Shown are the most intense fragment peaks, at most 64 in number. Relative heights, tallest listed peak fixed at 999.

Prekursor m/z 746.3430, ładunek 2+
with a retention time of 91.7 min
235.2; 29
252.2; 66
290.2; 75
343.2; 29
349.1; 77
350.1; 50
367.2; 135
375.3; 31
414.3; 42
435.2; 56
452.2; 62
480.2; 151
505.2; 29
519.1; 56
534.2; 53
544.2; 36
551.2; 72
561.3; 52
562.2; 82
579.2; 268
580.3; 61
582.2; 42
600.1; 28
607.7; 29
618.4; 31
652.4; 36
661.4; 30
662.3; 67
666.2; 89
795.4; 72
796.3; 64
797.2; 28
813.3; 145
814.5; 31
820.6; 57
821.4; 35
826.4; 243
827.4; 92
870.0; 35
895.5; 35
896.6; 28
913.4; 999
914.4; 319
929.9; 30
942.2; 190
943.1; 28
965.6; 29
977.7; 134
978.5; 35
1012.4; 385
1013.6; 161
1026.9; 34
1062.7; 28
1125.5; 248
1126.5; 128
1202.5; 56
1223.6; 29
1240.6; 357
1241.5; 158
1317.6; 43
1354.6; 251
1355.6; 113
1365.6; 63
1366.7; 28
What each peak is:
m/z 290.2: y2
m/z 582.2: y4
m/z 826.4: y6
m/z 913.4: y7
m/z 1012.4: y8
m/z 1125.5: y9
m/z 1240.6: y10
m/z 1354.6: y11
m/z 252.2: b2
m/z 367.2: b3
m/z 480.2: b4
m/z 579.2: b5
m/z 813.3: b7
m/z 1202.5: b10
m/z 1317.6: b11
m/z 661.4: y5-H2O
m/z 662.3: y5-NH3
m/z 1223.6: y10-NH3
m/z 235.2: b2-NH3
m/z 349.1: b3-H2O
m/z 561.3: b5-H2O
m/z 562.2: b5-NH3
m/z 795.4: b7-H2O
m/z 452.2: a4
m/z 551.2: a5
m/z 580.3: b5 M+1
m/z 814.5: b7 M+1
m/z 827.4: y6 M+1
m/z 914.4: y7 M+1
m/z 1013.6: y8 M+1
m/z 1126.5: y9 M+1
m/z 1241.5: y10 M+1
m/z 1355.6: y11 M+1
Hits:
- HNDLVSFPYEDR	99%
Molecular formula: C66H94N18O22; Mass error: -5.1 ppm; Protein: UDP-N-acetylenolpyruvoylglucosamine reductase (murB, P61433); Residues: 256-267; Species: Bdellovibrio bacteriovorus; Observed mass: 1490.671 Da

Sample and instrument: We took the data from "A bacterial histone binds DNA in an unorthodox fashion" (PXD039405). Recorded for this sample: organism: Bdellovibrio bacteriovorus; material: cells; extract: sucrose gradient top fraction (soluble cytosolic proteins); method: LTQ Orbitrap Velos, CID, 120 min stepped gradient. Proteins were digested with trypsin. Peptides were fragmented with CID. Fragment masses are of low resolution, good to about 0.5 m/z.